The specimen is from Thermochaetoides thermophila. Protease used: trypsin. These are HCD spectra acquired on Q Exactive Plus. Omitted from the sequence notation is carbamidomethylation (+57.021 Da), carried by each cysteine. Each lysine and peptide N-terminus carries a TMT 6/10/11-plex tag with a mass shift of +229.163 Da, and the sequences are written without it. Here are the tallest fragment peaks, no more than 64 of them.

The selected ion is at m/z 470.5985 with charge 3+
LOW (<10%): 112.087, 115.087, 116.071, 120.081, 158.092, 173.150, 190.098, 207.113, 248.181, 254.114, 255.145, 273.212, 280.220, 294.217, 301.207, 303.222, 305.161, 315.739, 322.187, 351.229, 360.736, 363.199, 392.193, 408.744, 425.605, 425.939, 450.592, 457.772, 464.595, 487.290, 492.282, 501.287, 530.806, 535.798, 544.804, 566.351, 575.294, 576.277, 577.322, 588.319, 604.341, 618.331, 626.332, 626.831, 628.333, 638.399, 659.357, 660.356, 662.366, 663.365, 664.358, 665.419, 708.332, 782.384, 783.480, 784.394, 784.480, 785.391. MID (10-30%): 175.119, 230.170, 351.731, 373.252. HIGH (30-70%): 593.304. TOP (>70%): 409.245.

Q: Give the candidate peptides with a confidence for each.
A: KDDPSSFR
Confidence: almost certain

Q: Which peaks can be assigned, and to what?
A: 112.09 is immonium R-NH3; 120.08 is immonium F; 158.09 is y1-NH3; 175.12 is y1; 230.17 is whole tag; 294.22 is b1^2; 305.16 is y2-NH3; 322.19 is y2; 351.73 is b2^2; 392.19 is y3-NH3; 409.25 is b3^2; 457.77 is b4^2; 464.60 is p-H2O^3; 492.28 is b5-H2O^2; 501.29 is b5^2; 535.80 is b6-H2O^2; 544.80 is b6^2; 575.29 is y5-H2O; 576.28 is y5-NH3; 593.30 is y5; 708.33 is y6